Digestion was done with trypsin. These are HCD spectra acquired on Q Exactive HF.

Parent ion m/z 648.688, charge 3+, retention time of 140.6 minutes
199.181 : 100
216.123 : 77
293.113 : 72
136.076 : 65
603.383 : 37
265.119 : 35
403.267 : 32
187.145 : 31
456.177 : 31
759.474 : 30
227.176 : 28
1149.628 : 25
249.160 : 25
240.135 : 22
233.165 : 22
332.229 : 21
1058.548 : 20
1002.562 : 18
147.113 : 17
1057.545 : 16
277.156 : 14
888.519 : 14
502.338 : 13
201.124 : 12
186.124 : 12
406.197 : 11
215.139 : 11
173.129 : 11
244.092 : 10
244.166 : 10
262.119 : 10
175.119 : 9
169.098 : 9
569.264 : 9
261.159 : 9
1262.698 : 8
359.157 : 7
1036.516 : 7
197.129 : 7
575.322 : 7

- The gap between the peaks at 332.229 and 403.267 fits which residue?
  Gap 71.038: alanine (A), residue mass 71.037.

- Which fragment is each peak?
  147.113 y(1) +K, 332.229 y(2) +K(+57.02), 403.267 y(3) +A, 502.338 y(4) +V, 603.383 y(5) +T, 759.474 y(7) +GV, 888.519 y(8) +E, 1002.562 y(9) +N, 1149.628 y(10) +F, 575.322 y(10)++, 227.176 b(2) +LI, 199.181 a(2), 173.129 internal-VT-CO, 201.124 internal-VT, 233.165 internal-LF-CO, 244.092 internal-NE, 249.160 internal-IY-CO, 261.159 internal-LF, 262.119 internal-FN, 265.119 internal-YE-CO, 277.156 internal-IY, 293.113 internal-YE, 406.197 internal-IYE, 456.177 internal-YEY, 569.264 internal-IYEY, 136.076 immonium Y

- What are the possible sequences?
  LIYEYLFNEGVTVAK(+57.02)K, probability 85%

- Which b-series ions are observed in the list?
  b2.